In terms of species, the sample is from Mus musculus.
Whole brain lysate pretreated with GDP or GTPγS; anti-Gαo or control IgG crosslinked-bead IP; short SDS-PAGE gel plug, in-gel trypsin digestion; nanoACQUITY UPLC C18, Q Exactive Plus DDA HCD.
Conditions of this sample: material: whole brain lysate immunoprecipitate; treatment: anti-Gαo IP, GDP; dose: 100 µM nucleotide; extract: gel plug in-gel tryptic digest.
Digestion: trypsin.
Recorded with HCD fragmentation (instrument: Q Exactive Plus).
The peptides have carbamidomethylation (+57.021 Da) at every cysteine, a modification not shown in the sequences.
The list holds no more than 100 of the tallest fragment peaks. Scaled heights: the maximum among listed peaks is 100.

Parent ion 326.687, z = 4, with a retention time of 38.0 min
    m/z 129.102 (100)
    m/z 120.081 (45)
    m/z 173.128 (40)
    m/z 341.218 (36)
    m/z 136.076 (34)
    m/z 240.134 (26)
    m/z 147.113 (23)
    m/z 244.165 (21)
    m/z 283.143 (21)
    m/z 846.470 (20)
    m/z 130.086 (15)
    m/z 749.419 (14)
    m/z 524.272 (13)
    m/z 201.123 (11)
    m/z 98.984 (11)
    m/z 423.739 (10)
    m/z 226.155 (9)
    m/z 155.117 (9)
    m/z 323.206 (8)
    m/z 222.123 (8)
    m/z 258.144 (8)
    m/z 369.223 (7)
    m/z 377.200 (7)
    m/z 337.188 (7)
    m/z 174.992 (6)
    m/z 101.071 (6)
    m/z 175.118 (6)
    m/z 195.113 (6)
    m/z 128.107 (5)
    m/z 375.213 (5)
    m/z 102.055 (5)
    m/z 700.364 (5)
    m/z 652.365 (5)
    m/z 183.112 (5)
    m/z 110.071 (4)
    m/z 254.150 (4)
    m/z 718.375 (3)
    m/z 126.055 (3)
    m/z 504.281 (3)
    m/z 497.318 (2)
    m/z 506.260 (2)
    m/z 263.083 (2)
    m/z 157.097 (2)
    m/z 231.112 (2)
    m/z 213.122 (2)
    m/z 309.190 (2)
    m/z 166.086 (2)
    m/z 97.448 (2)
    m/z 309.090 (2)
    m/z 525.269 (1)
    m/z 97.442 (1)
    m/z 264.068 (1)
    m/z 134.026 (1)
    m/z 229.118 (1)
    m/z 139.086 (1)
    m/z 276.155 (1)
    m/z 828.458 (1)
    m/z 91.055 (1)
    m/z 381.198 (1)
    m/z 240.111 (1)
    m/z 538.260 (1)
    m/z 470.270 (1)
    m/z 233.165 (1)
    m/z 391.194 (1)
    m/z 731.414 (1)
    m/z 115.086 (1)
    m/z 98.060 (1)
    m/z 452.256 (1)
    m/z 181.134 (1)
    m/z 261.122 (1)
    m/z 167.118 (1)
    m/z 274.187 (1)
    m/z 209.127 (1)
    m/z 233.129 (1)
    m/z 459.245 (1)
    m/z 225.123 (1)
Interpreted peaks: 129.102 -> y(1)-H2O | 120.081 -> immonium F | 173.128 -> a(2) | 147.113 -> y(1) | 846.470 -> y(7) | 130.086 -> y(1)-NH3 | 749.419 -> y(6) | 524.272 -> y(4) | 201.123 -> b(2) | 423.739 -> y(7)²⁺ | 323.206 -> int KPP | 258.144 -> y(2)-H2O | 377.200 -> y(3) | 375.213 -> y(6)²⁺ | 102.055 -> immonium E | 700.364 -> int PPKFTE | 652.365 -> b(6) | 183.112 -> b(2)-H2O | 506.260 -> y(4)-H2O | 276.155 -> y(2) | 828.458 -> y(7)-H2O | 731.414 -> y(6)-H2O
What it could be:
1) TVEKPPKFTEK (confident, 99%)
Molecular formula: C60H98N14O18 | Calculated monoisotopic mass: 1302.7184 Da | Intensity explained: 55% | Bond coverage: 8 of 10 | Measured neutral mass: 1302.719 Da | Order not fixed by the main ion series: T1-V2, E3-K4